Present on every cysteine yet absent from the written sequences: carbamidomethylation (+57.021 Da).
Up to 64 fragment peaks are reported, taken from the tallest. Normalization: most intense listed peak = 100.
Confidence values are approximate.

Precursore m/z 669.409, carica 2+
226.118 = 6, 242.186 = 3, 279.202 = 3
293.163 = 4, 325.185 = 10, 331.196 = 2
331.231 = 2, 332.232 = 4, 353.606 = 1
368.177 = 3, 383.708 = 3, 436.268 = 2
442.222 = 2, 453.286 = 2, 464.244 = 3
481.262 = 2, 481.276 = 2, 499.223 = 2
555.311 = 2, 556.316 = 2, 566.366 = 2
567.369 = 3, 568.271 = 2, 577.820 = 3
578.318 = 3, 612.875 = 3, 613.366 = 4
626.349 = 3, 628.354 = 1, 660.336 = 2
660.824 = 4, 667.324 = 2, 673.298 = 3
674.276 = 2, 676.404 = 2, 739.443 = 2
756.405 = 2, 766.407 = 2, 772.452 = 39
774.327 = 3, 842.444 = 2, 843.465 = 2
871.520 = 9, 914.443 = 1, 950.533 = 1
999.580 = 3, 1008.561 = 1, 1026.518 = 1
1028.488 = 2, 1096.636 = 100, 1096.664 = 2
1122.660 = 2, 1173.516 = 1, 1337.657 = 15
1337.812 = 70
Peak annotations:
int. PQ: 226.118
b2: 242.186
int. PQV: 325.185
y3: 331.231
y9(2+): 436.268
int. PSSAVI: 555.311
b5: 566.366
y12(2+): 612.875
y8: 772.452
y9: 871.520
y10: 999.580
y11: 1096.636
precursor: 1337.812
Matches:
1. IKPQVPSSAVIAK 99%
Elemental formula: C61H108N16O17; Theoretical neutral mass: 1336.8078 Da; Intensity explained: 70%; Order not shown by the fragments: P6-V10, I11-K13

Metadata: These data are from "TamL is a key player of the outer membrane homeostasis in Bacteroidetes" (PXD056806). Taxon: Flavobacterium johnsoniae. The sample: medium: CYE medium. Protease used: trypsin. Spectra from timsTOF Pro.